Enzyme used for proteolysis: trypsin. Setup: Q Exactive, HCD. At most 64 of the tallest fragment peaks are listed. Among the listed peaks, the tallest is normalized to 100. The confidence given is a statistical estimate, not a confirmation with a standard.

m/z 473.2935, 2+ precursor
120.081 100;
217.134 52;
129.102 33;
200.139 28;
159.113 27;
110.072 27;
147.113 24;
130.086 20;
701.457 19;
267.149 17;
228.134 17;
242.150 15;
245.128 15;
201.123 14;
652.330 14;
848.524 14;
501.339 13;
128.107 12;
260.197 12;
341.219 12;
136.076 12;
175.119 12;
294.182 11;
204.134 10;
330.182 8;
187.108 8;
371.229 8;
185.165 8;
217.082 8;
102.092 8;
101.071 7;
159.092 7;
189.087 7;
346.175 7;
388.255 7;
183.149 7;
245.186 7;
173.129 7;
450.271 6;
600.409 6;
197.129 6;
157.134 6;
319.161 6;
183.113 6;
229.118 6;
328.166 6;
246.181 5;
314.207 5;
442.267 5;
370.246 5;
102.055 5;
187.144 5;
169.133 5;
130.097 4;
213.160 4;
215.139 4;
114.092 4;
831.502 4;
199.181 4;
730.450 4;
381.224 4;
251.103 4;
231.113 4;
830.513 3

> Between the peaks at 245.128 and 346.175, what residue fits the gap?
Observed difference: 101.047. Matching residue: threonine (T). Residue mass: 101.048.

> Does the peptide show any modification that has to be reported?
No modification to report.

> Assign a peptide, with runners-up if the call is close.
  PFTVLQLK [99%]

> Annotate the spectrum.
imm(F) at 120.081 | a2 at 217.134 | y1-H2O at 129.102 | y1 at 147.113 | y1-NH3 at 130.086 | y6 at 701.457 | int. LQ at 242.150 | b2 at 245.128 | int. TV at 201.123 | y7 at 848.524 | y4 at 501.339 | y2 at 260.197 | int. VLQ at 341.219 | y3-NH3 at 371.229 | int. VL-CO at 185.165 | imm(Q) at 101.071 | b3 at 346.175 | y3 at 388.255 | int. TV-CO at 173.129 | y5 at 600.409 | int. TV-H2O at 183.113 | b3-H2O at 328.166 | int. TVL at 314.207 | int. TVLQ at 442.267 | y3-H2O at 370.246 | int. VL at 213.160 | y7-NH3 at 831.502 | y7-H2O at 830.513

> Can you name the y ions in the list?
y1, y2, y3, y4, y5, y6 and y7.